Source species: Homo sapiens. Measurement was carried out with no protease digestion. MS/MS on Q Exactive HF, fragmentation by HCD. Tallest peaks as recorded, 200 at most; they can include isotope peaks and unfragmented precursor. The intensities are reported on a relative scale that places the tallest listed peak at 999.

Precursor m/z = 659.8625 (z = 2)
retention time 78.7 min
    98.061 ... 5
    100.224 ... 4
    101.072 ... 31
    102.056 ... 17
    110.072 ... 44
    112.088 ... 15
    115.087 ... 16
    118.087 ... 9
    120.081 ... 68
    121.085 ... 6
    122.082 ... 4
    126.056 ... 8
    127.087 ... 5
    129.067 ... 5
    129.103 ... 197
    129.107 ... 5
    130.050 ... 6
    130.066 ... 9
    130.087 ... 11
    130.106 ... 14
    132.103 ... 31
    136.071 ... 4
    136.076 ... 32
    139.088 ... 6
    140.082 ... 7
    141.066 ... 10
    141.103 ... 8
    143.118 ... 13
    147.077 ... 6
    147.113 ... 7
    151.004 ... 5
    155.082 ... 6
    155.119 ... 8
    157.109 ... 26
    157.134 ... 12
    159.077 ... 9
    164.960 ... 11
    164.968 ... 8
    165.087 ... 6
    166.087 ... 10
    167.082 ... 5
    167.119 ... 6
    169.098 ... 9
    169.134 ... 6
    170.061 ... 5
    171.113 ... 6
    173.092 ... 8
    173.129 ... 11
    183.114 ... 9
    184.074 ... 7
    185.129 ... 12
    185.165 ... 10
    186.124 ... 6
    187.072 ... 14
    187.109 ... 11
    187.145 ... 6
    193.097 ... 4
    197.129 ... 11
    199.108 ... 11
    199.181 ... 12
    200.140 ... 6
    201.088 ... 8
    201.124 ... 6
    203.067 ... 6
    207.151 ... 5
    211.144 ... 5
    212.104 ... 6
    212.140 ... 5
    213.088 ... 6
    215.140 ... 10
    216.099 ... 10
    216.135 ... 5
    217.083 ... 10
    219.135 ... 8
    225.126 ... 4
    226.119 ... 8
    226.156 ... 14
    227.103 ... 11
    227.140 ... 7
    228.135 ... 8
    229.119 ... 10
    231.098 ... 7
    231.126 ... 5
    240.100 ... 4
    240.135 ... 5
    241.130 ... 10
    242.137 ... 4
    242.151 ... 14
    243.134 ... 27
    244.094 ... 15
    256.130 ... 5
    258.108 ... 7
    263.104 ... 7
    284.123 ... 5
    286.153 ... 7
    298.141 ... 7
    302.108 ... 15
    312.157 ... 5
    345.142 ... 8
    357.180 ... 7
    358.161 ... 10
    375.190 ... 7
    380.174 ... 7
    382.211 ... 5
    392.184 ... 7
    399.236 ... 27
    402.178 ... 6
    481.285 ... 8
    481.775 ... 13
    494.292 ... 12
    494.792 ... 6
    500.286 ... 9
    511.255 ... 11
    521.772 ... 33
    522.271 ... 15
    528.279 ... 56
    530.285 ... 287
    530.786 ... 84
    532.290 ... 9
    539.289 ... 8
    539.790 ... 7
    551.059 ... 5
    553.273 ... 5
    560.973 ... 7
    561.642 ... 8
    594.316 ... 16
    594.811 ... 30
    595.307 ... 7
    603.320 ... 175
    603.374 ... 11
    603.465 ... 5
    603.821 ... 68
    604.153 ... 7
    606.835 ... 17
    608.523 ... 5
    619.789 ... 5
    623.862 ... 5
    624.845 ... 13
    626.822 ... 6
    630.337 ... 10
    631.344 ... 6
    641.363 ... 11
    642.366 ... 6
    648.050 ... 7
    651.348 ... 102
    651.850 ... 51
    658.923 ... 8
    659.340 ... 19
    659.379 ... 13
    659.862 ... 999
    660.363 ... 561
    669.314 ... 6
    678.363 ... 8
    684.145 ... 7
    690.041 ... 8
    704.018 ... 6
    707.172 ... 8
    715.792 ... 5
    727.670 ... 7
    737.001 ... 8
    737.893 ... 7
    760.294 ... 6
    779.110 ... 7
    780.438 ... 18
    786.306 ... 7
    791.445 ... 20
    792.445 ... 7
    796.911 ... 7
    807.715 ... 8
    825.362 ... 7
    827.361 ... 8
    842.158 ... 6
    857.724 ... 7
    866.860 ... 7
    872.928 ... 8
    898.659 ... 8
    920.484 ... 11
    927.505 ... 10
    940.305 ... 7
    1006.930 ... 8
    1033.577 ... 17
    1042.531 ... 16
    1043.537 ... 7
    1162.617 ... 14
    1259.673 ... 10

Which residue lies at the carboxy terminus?
Leucine or isoleucine [L/I].

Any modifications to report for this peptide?
Modifications to report: none.

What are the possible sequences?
{"REIEIRFDQL": 0.99}

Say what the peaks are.
y1 +L	132.103
y3 +DQ	375.190
y5 +RF	678.363
y6 +I	791.445
y7 +E	920.484
y8 +I	1033.577
y9 +E	1162.617
b2 +RE	286.153
b3 +I	399.236
b4 +E	528.279
b5 +I	641.363
b8²⁺ +RFD	530.285
b9²⁺ +Q	594.316
y2-H2O	242.151
y2-NH3	243.134
y3-H2O	357.180
y3-NH3	358.161
b3-NH3	382.211
b4-NH3	511.255
b6-NH3	780.438
b7-NH3	927.505
b8-NH3	1042.531
b8-NH3²⁺	521.772
a4	500.286
prec-NH3²⁺	651.348
prec²⁺	659.862
internal-IRFD	532.290
imm. Q	101.072
imm. E	102.056
imm. R-NH3	112.088
imm. F	120.081
imm. F iso1	121.085
b8-NH3²⁺ iso1	522.271
b8²⁺ iso1	530.786
b5 iso1	642.366
prec-NH3²⁺ iso1	651.850
prec²⁺ iso1	660.363
y6 iso1	792.445
b8-NH3 iso1	1043.537

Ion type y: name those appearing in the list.
y1, y3, y5, y6, y7, y8 and y9.

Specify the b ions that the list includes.
b2, b3, b4, b5, b8 and b9.